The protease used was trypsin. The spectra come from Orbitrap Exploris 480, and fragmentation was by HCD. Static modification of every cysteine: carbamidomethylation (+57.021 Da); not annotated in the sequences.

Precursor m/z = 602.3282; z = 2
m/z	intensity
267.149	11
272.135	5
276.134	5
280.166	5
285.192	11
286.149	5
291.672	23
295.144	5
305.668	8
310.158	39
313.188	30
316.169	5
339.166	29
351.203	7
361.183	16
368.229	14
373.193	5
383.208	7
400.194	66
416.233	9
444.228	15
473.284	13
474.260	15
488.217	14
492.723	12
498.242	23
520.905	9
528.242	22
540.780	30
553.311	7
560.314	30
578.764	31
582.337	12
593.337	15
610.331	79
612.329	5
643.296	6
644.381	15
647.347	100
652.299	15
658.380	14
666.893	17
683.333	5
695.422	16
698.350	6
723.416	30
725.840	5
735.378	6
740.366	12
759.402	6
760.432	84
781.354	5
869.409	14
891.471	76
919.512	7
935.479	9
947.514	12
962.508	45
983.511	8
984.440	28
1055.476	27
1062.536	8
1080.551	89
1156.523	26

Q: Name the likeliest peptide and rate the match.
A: {"AGLAMLSSGIQR": "near certain"}

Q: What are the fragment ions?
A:
647.347	y(6)
760.432	y(7)
891.471	y(8)
962.508	y(9)
560.314	y(5)
313.188	b(4)
444.228	b(5)
473.284	y(4)
285.192	a(4)
416.233	a(5)
373.193	int. GLAM
316.169	int. LAM
286.149	y(2)-NH3

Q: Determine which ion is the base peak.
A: mz=647.347; ion=y(6); description=the last 6 residues (SSGIQR), charge 1+

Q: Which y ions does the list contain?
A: y4, y5, y6, y7, y8 and y9.

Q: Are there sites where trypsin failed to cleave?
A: Missed cleavages: none.